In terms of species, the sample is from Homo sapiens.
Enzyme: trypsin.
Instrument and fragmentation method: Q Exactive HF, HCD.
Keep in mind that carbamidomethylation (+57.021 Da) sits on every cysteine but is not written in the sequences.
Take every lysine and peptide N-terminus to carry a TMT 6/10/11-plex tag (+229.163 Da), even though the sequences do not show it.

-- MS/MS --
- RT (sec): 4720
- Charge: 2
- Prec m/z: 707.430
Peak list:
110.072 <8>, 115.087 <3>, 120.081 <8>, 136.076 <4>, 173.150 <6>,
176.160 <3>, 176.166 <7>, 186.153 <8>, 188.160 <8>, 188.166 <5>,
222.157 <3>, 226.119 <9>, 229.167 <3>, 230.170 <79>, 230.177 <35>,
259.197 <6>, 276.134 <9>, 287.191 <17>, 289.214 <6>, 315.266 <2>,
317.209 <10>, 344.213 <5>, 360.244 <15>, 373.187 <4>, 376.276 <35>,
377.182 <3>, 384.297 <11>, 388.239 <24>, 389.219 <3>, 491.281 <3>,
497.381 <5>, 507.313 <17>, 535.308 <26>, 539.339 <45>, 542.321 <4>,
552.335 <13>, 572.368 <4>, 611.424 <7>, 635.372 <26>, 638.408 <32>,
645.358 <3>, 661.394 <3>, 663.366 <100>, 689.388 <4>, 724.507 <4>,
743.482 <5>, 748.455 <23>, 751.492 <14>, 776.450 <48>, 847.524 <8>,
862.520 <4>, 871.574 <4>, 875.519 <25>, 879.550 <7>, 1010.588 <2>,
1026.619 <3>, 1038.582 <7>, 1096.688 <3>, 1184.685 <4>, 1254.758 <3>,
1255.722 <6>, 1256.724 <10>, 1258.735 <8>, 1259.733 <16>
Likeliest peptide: GTFQIVYK
Certainty: 0.99
Explained intensity: 71% | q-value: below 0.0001 | From protein: THUMP domain-containing protein 1 (THUMPD1, Q9NXG2) | Taxon: Homo sapiens | Precursor neutral mass: 1412.845 Da | Order taken from the database: none
Ion assignments:
663.366	b4
230.170	whole tag
776.450	b5
539.339	y2
376.276	y1
638.408	y3
535.308	b3
635.372	a4
875.519	b6
388.239	b2
748.455	a5
507.313	a3
287.191	b1
360.244	a2
751.492	y4
276.134	internal FQ
120.081	imm. F
847.524	a6
1038.582	b7
879.550	y5
259.197	a1
862.520	y5-NH3
136.076	imm. Y
1026.619	y6
389.219	internal FQI
377.182	internal TFQ
645.358	b4-H2O
1010.588	a7